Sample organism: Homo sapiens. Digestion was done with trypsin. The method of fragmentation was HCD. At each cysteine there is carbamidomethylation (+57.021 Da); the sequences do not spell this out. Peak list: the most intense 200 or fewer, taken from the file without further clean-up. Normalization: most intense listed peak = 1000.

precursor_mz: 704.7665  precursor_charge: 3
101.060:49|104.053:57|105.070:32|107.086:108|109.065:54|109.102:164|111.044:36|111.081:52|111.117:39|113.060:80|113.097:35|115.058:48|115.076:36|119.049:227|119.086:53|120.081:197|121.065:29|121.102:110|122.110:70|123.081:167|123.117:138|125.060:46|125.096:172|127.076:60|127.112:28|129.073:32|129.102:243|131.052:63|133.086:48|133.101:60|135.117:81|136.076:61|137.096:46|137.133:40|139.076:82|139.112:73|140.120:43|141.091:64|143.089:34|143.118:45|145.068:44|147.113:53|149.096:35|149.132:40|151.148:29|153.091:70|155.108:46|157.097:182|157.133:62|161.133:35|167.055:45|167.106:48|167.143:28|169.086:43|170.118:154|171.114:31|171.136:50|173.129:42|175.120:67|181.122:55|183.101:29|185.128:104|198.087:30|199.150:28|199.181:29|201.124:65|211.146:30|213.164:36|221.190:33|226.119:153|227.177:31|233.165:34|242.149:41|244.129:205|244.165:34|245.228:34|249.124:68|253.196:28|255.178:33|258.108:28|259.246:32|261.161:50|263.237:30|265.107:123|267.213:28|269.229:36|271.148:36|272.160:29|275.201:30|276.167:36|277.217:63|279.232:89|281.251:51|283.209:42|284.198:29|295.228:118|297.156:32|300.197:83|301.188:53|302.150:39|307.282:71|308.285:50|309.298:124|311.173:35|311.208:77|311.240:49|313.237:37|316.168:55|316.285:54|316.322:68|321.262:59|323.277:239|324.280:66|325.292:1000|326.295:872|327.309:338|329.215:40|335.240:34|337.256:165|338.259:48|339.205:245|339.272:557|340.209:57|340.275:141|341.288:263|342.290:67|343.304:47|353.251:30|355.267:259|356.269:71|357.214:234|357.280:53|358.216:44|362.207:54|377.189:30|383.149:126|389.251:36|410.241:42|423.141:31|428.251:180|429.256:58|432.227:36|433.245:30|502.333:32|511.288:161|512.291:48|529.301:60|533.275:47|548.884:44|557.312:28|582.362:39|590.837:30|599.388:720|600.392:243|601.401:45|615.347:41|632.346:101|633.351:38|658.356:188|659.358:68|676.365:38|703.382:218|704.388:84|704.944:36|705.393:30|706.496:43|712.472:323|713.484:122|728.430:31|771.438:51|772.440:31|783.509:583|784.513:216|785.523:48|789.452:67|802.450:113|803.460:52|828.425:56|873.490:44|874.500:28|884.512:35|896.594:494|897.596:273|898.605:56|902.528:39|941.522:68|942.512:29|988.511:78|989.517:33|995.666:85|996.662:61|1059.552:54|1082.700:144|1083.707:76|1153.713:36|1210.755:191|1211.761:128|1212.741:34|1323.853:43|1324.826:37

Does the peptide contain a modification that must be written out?
Yes, the peptide is modified: carbamylation on the N-terminus.

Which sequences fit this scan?
1) [+43.0058]-LSLATFLLGASVLALPLLTR [0.99]

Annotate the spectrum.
[(175.120, "y1+"), (276.167, "y2+"), (389.251, "y3+"), (502.333, "y4+"), (599.388, "y5+"), (300.197, "y5++"), (712.472, "y6+"), (783.509, "y7+"), (896.594, "y8+"), (995.666, "y9+"), (1082.700, "y10+"), (1210.755, "y12+"), (157.097, "b1+"), (244.129, "b2+"), (357.214, "b3+"), (428.251, "b4+"), (529.301, "b5+"), (676.365, "b6+"), (789.452, "b7+"), (902.528, "b8+"), (582.362, "y5-NH3+"), (226.119, "b2-H2O+"), (339.205, "b3-H2O+"), (410.241, "b4-H2O+"), (511.288, "b5-H2O+"), (658.356, "b6-H2O+"), (771.438, "b7-H2O+"), (129.102, "a1+"), (329.215, "a3+"), (242.149, "internal LGA"), (272.160, "internal SLA"), (284.198, "internal LLG"), (362.207, "internal TFL"), (433.245, "internal LATF"), (120.081, "immonium F"), (340.209, "b3-H2O+ isotope"), (358.216, "b3+ isotope"), (429.256, "b4+ isotope"), (512.291, "b5-H2O+ isotope"), (600.392, "y5+ isotope"), (601.401, "y5+ 2nd isotope"), (659.358, "b6-H2O+ isotope"), (772.440, "b7-H2O+ isotope"), (784.513, "y7+ isotope"), (785.523, "y7+ 2nd isotope"), (897.596, "y8+ isotope"), (898.605, "y8+ 2nd isotope"), (996.662, "y9+ isotope"), (1083.707, "y10+ isotope"), (1211.761, "y12+ isotope")]

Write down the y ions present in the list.
y1, y2, y3, y4, y5, y6, y7, y8, y9, y10 and y12.

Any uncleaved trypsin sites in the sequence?
Missed cleavages: none.